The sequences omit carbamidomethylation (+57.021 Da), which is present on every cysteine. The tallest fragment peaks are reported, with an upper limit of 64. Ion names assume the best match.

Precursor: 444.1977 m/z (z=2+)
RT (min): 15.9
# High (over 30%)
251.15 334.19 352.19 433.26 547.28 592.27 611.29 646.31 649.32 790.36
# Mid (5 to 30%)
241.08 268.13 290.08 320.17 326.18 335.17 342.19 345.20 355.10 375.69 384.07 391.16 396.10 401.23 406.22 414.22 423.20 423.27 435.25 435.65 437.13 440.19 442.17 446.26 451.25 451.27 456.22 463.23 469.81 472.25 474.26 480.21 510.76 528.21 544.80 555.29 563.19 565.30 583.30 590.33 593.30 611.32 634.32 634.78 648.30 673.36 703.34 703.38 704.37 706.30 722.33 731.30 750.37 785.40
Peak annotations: y3 +CEE (437.13), b2 +LH (251.15), b3 +T (352.19), b4 +V (451.27), b5 +C (611.29), b3-H2O (334.19), b4-H2O (433.26), b5-H2O (593.30), b6-H2O (722.33), a4 (423.27)
Candidate peptides:
#1 LHTVCEE (85%)
Formula: C36H58N10O14S
Precursor mass error: -5.2 ppm
Matched intensity: 27%
Backbone bonds with an ion: 4 of 6
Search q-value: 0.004
Protein's organism: Caulobacter vibrioides
Precursor neutral mass: 886.381 Da
Peptide ends: one end was not made by the enzyme
Stretches of unproven order: L1-H2

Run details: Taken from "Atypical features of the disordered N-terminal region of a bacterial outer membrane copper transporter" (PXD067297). The sample was taken from Caulobacter vibrioides NA1000. Experimental condition: strain: NA1000; medium: PYE. Cleaved with trypsin. MS/MS acquired on timsTOF Pro.